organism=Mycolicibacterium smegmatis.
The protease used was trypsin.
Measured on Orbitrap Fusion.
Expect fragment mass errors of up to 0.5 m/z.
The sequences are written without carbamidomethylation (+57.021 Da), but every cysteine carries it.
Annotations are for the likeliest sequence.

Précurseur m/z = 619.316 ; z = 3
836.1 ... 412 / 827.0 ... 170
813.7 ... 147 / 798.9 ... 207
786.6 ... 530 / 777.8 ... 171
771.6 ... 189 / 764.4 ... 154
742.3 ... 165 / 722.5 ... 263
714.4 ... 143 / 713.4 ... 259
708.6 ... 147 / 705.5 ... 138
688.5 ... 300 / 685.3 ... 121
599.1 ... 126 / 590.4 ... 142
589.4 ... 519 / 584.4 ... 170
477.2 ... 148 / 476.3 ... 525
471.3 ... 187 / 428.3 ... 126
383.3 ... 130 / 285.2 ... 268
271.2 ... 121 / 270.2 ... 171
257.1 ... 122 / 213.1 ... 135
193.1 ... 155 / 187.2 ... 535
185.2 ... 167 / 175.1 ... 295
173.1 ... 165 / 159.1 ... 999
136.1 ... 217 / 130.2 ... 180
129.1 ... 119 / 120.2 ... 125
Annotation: 175.1 y1+; 476.3 y4+; 589.4 y5+; 688.5 y6+; 786.6 y14++; 285.2 b2+; 471.3 b3+; 584.4 b4+; 713.4 b5+; 257.1 a2+; 120.2 imm. F; 159.1 imm. W; 477.2 y4+ isotope; 590.4 y5+ isotope; 714.4 b5+ isotope
Top candidate: HFWLEGPDGEVISTLR [near certain, 99%]
Intensity explained: 51%
Organism: Mycolicibacterium smegmatis
Stretches of unproven order: H1-F2, G6-E10, S13-L15